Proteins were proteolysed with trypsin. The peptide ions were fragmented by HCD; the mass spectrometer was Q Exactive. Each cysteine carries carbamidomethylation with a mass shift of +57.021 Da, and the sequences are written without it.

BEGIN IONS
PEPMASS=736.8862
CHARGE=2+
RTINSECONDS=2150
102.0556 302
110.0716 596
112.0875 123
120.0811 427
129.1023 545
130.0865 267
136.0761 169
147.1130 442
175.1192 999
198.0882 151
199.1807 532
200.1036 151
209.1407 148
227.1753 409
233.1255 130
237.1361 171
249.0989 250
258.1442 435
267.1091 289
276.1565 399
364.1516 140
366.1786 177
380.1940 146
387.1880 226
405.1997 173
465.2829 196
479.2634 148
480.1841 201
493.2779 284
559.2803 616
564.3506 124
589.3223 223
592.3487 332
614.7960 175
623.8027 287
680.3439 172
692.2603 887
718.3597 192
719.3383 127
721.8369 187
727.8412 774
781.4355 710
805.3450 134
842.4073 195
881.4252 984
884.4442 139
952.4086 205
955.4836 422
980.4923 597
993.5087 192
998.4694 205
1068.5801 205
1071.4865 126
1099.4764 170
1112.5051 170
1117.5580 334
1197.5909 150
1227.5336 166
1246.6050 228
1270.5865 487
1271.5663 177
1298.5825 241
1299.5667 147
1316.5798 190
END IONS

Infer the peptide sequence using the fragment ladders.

For precursor m/z 736.8862 and charge 2+: neutral mass 1471.758 Da.

With water plus a proton (19.018) as the starting point, the y ladder from the C-terminus reads:
y1 147.1130: +128.0952 = K
y2 276.1565: +129.0435 = E
y3 405.1997: +129.0432 = E
y5 589.3223: +184.1226 = a gap consistent with A + L/I
y6 718.3597: +129.0374 = E
y7 881.4252: +163.0655 = Y
y8 980.4923: +99.0671 = V
y9 1117.5580: +137.0657 = H
y10 1246.6050: +129.0470 = E
How far from the last y ion to MH+? 226.16 = perhaps L/I + L/I

The b ions, taken from the N-terminus, build up from a proton (1.007):
b2 227.1753: +226.1680 = perhaps L/I + L/I
b4 493.2779: +266.1026 = a gap consistent with E + H
b5 592.3487: +99.0708 = V
b7 884.4442: +292.0955 = a gap consistent with E + Y
b8 955.4836: +71.0394 = A
b9 1068.5801: +113.0965 = L/I
From the last b ion to the whole peptide (MH+ - H2O): 386.17 = a gap that this step does not resolve

Putting the steps together: <226.1680>EHVYEALEEK. This is not a full sequence. I and L are not distinguished.

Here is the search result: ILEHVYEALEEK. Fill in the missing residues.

IL accounts for the 226.1680 gap (calc. 226.168).
Total: 1471.756 Da calculated, 1471.758 Da from the precursor.

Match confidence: secure
Peak annotations:
ion	m/z
immonium E	102.0556
immonium H	110.0716
y1-H2O	129.1023
y1-NH3	130.0865
immonium Y	136.0761
y1	147.1130
a2	199.1807
HV-CO internal	209.1407
b2	227.1753
HV internal	237.1361
EH-H2O internal	249.0989
y2-H2O	258.1442
EH internal	267.1091
y2	276.1565
YEA internal	364.1516
EHV internal	366.1786
LEH internal	380.1940
y3-H2O	387.1880
y3	405.1997
a4	465.2829
LEHV internal	479.2634
b4	493.2779
y9²⁺	559.2803
a5	564.3506
y5	589.3223
b5	592.3487
y10-H2O²⁺	614.7960
y10²⁺	623.8027
y11²⁺	680.3439
y6	718.3597
y7	881.4252
b7	884.4442
b8	955.4836
y8	980.4923
b9	1068.5801
y9	1117.5580
y10	1246.6050